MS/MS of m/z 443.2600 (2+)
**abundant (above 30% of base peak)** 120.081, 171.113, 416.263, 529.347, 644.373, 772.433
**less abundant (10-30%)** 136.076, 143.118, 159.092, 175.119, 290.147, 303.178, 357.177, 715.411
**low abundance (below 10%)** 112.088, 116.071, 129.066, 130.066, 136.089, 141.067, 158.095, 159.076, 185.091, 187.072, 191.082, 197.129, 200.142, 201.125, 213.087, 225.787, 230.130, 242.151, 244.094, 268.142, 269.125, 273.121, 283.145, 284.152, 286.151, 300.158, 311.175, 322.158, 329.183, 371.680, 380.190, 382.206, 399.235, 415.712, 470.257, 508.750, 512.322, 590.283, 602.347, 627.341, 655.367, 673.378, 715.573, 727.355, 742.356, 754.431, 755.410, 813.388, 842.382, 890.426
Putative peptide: LGADIIQR
ID confidence: 0.99
Mods: none
Calculated monoisotopic mass: 884.5080 Da
Intensity explained: 68%
Cleavages seen: 7 of 7
Order taken from the database: none
Peak annotations: {"y1": 175.119, "y2": 303.178, "y3": 416.263, "y4": 529.347, "y5": 644.373, "y6": 715.411, "y7": 772.433, "b2": 171.113, "b3": 242.151, "b4": 357.177, "b5": 470.257, "y1-NH3": 158.095, "y2-NH3": 286.151, "y3-NH3": 399.235, "y4-NH3": 512.322, "y5-NH3": 627.341, "y7-NH3": 755.410, "a2": 143.118, "a4": 329.183, "int GA": 129.066, "int AD-CO": 159.076, "int AD": 187.072, "int GAD": 244.094, "int ADI": 300.158, "immonium R-NH3": 112.088}

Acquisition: Protease used: trypsin. Fragment ions were generated by HCD.